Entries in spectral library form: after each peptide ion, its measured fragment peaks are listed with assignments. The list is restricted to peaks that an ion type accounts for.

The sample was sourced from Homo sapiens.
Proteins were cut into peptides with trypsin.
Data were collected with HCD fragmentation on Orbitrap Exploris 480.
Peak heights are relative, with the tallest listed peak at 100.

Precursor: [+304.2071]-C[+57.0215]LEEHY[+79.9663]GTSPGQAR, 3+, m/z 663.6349
102.0547,12 [Imm-E]
110.0710,100 [Imm-H]
158.0920,3 [y1-NH3]
175.1185,19 [y1]
229.1290,3 [y2-NH3]
246.1555,5 [y2]
249.0976,5 [internal-EH-H2O]
267.1081,5 [internal-EH]
283.1394,5 [internal-PGQ]
353.1003,3 [internal-HY[+79.9663]-CO]
381.0950,6 [internal-HY[+79.9663]]
431.2351,3 [y4]
465.2433,14 [b1]
478.2338,7 [b5-H2O++]
487.2393,38 [b5++]
511.2612,8 [y5-NH3]
528.2878,42 [y5]
577.2418,22 [y10++]
578.3275,16 [b2]
608.7543,18 [b6++]
615.3195,23 [y6]
630.9735,5 [p-H3PO4+++]
632.7574,9 [y11-H2O++]
637.2649,10 [b7++]
641.7631,3 [y11++]
657.6289,16 [p-H2O+++]
678.7833,8 [b8-H2O++]
679.3750,5 [a3]
687.7883,4 [b8++]
707.3702,30 [b3]
716.3669,14 [y7]
722.2990,8 [b9-H2O++]
731.3042,4 [b9++]
755.3779,5 [y8-H2O]
762.8257,4 [y13++]
773.3881,77 [y8]
808.4177,11 [a4]
836.4127,70 [b4]
872.3696,3 [b12++]
973.4709,3 [b5]
998.4069,8 [y9-H2O]
1016.4173,47 [y9]
1153.4756,11 [y10]
1264.5078,7 [y11-H2O]
1282.5187,3 [y11]
Confidence: 99%